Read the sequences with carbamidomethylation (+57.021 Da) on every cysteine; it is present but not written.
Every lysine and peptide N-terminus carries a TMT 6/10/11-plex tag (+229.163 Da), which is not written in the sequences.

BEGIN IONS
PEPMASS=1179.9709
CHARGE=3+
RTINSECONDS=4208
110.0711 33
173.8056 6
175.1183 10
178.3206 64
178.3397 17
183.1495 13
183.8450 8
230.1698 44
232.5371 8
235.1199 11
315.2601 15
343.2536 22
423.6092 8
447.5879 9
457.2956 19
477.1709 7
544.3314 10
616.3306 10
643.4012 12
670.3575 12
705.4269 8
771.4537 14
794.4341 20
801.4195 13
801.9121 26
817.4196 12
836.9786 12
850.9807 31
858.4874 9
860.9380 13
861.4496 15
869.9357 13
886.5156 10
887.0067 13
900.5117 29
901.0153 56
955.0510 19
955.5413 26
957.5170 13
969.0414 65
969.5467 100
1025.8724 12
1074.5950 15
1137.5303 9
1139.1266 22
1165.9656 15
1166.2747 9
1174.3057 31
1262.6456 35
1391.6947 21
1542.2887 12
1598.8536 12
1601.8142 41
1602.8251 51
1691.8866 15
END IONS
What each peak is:
ion	m/z
y1	175.12
y6	670.36
y7	817.42
y12	1262.65
y13	1391.69
y15	1601.81
y15 2+	801.42
y16 2+	869.94
b1	343.25
b2	457.30
b3	544.33
b4	643.40
b5	771.45
b6	858.49
b12 2+	794.43
b13 2+	850.98
b14 2+	900.51
b15 2+	969.04
y16-H2O 2+	860.94
a1	315.26
precursor-NH3 3+	1174.31
HP internal	235.12
immonium H	110.07
cleaved tag	230.17
b14 2+ iso1	901.02
b15 2+ iso1	969.55
y15 iso1	1602.83
Peptide call: LNSVQSSERPLFLVHPIEGSTTVFHSLASR
Posterior probability: 99%
Mods: only the fixed ones | Calculated monoisotopic mass: 3536.8943 Da | Mass error: -1.0 ppm | Bonds covered: 15 of 29 | Source protein: Fatty acid synthase (FASN, P49327) | Protein positions: 2234-2263 | Organism: Homo sapiens | Measured neutral mass: 3536.891 Da | Order taken from the database: S7-F12, P16-I17, G19-V23, H25-S29

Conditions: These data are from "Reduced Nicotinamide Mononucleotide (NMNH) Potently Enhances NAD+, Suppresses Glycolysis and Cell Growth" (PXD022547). Species sampled: Homo sapiens. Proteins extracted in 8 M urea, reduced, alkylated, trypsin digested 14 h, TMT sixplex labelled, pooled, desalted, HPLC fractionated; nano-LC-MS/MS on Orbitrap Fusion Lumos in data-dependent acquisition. Recorded for this sample: material: cultured cells. The proteins were cleaved with trypsin. Instrument used: Orbitrap Fusion Lumos. Fragmentation used: HCD.